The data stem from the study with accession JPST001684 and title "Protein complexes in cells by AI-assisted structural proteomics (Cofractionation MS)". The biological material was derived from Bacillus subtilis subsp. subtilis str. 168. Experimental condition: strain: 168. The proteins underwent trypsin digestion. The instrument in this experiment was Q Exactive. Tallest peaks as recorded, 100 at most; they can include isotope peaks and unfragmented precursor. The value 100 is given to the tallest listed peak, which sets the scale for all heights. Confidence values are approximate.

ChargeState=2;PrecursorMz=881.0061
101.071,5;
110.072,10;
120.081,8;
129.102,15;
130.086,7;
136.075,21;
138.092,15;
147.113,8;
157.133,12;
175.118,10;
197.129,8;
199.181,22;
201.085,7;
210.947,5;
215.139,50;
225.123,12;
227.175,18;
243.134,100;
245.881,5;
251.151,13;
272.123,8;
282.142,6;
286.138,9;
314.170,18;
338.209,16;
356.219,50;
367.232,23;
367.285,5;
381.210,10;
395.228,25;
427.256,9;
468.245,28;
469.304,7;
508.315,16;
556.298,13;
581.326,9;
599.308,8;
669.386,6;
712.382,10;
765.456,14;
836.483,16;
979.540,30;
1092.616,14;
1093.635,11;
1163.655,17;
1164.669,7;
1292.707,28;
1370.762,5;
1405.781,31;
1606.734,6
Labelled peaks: 147.113 (y1), 381.210 (y3), 468.245 (y4), 581.326 (y5), 765.456 (y7), 836.483 (y8), 979.540 (y9), 1092.616 (y10), 1163.655 (y11), 1292.707 (y12), 1405.781 (y13), 243.134 (b2), 356.219 (b3), 469.304 (b4), 669.386 (b6), 129.102 (y1-H2O), 130.086 (y1-NH3), 225.123 (b2-H2O), 338.209 (b3-H2O), 215.139 (a2), 199.181 (internal II-CO), 201.085 (internal EA), 227.175 (internal II), 286.138 (internal E[+14.0157]AA), 314.170 (internal IEA), 427.256 (internal IIEA), 136.075 (Imm-Y)
Interpretation: EIIIEAIE[+14.0157]AALISAYK
Confidence: 90%
Mods: methylation on E8
Calculated monoisotopic mass: 1759.9972 Da
Organism: Bacillus subtilis
Measured neutral mass: 1759.998 Da
Order not fixed by the main ion series: E1-I2, A10-L11, A14-Y15